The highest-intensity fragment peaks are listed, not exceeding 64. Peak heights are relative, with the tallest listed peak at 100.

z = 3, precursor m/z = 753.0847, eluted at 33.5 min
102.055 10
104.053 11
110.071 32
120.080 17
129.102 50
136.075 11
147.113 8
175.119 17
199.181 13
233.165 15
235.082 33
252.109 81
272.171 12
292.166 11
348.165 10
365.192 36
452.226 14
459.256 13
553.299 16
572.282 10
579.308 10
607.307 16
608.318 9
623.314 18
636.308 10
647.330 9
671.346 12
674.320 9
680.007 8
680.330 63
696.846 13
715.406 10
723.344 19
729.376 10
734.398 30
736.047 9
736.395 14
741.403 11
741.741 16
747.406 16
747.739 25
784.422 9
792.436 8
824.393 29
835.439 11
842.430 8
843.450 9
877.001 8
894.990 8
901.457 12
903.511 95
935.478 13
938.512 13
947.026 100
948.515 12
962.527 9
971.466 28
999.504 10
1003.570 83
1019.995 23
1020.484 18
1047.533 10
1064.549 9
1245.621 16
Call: NHLSPGLWAHLIQLSGTTRR [90%]
Formula: C100H161N33O27 | Calculated monoisotopic mass: 2256.2240 Da | Share of listed intensity explained: 46% | Bonds covered: 5 of 19 | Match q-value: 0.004 | From protein: Uncharacterized protein (Amuc_1704, B2UMG6) | Location: 324-343 | Measured neutral mass: 2256.232 Da
Identified fragments:
102.055 10 ?
104.053 11 ?
110.071 32 imm. H
120.080 17 ?
129.102 50 ?
136.075 11 ?
147.113 8 ?
175.119 17 y1
199.181 13 ?
233.165 15 ?
235.082 33 b2-NH3
252.109 81 b2
272.171 12 ?
292.166 11 ?
348.165 10 b3-NH3
365.192 36 b3
452.226 14 b4
459.256 13 ?
553.299 16 ?
572.282 10 ?
579.308 10 ?
607.307 16 ?
608.318 9 ?
623.314 18 ?
636.308 10 ?
647.330 9 ?
671.346 12 ?
674.320 9 ?
680.007 8 ?
680.330 63 ?
696.846 13 ?
715.406 10 ?
723.344 19 ?
729.376 10 ?
734.398 30 b13(2+)
736.047 9 ?
736.395 14 ?
741.403 11 ?
741.741 16 ?
747.406 16 p-NH3(3+)
747.739 25 p-NH3(3+) iso1
784.422 9 ?
792.436 8 ?
824.393 29 ?
835.439 11 ?
842.430 8 ?
843.450 9 ?
877.001 8 ?
894.990 8 y16-NH3(2+)
901.457 12 ?
903.511 95 y16(2+)
935.478 13 ?
938.512 13 y17-NH3(2+)
947.026 100 y17(2+)
948.515 12 ?
962.527 9 ?
971.466 28 ?
999.504 10 ?
1003.570 83 y18(2+)
1019.995 23 ?
1020.484 18 ?
1047.533 10 ?
1064.549 9 ?
1245.621 16 ?

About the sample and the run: Taxonomy: Akkermansia muciniphila ATCC BAA-835. Sample conditions: strain: MucT (ATCC BAA-835); material: cells; medium: basal medium; treatment: vehicle control; time: 12 h. The digestion used trypsin. Acquired on Orbitrap Exploris 480 with HCD.